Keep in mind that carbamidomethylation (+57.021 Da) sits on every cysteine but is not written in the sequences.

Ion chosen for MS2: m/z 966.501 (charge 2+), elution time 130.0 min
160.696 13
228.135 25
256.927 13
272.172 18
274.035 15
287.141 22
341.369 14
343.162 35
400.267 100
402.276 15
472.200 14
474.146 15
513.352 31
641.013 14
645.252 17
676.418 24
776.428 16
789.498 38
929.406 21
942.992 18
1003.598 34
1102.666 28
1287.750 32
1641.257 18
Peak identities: {"int. IN": 228.135, "b2": 287.141, "int. IND": 343.162, "y3": 400.267, "y4": 513.352, "b5": 645.252, "y5": 676.418, "y6": 789.498, "b8": 929.406, "y8": 1003.598, "y9": 1102.666, "y11": 1287.750}
Potential peptides: {"(ac)-MINDEGQVVDLYIPRK": "99%"}
Calculated monoisotopic mass: 1930.9822 Da; Matched intensity: 69%; Backbone bonds with an ion: 8 of 15; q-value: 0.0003; Protein: 40S ribosomal protein S21 (CHLRE_03g203450v5, A8IXG3); Residues whose order the peaks leave open: M1-I2, N3-E5, G6-Q7, V9-D10, P14-K16

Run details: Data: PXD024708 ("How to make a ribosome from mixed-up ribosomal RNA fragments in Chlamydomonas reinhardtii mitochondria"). Sample origin: Chlamydomonas reinhardtii. Protease for the digest: trypsin. Instrument | Q Exactive.